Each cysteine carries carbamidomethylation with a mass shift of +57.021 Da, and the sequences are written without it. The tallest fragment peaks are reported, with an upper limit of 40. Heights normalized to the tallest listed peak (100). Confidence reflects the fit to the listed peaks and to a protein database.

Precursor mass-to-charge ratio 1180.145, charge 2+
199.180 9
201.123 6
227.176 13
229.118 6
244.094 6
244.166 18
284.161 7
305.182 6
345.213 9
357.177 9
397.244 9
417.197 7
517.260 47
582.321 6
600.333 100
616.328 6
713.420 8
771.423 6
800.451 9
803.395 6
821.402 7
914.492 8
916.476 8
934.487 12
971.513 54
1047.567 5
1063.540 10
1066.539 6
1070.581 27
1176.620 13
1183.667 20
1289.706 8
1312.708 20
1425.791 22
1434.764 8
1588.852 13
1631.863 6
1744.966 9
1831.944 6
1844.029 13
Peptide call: ILTSLDQYLELVGNSLPGTTPK
Chance of being right: 0.99
Competing matches: none found
Modifications: none; Theoretical neutral mass: 2358.2682 Da; Backbone bonds with an ion: 14 of 21; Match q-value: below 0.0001; Species: Bos taurus; Observed mass: 2358.275 Da; Order taken from the database: T3-L5, D6-Q7, P17-T19, P21-K22
Peak assignments:
199.180 9 a2
201.123 6 internal-SL
227.176 13 b2
229.118 6 internal-LD
244.094 6 internal-DQ
244.166 18 y2
284.161 7 ?
305.182 6 ?
345.213 9 y3
357.177 9 internal-LDQ
397.244 9 b4-H2O
417.197 7 internal-TSLD
517.260 47 ?
582.321 6 y6-H2O
600.333 100 y6
616.328 6 ?
713.420 8 y7
771.423 6 b7
800.451 9 y8
803.395 6 ?
821.402 7 ?
914.492 8 y9
916.476 8 y17++
934.487 12 b8
971.513 54 y10
1047.567 5 b9
1063.540 10 ?
1066.539 6 ?
1070.581 27 y11
1176.620 13 b10
1183.667 20 y12
1289.706 8 b11
1312.708 20 y13
1425.791 22 y14
1434.764 8 ?
1588.852 13 y15
1631.863 6 ?
1744.966 9 ?
1831.944 6 y17
1844.029 13 ?

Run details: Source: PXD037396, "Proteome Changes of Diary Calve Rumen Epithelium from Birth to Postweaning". The sample was obtained from Bos taurus. The digest was prepared with trypsin. MS/MS on Q Exactive HF, fragmentation by HCD.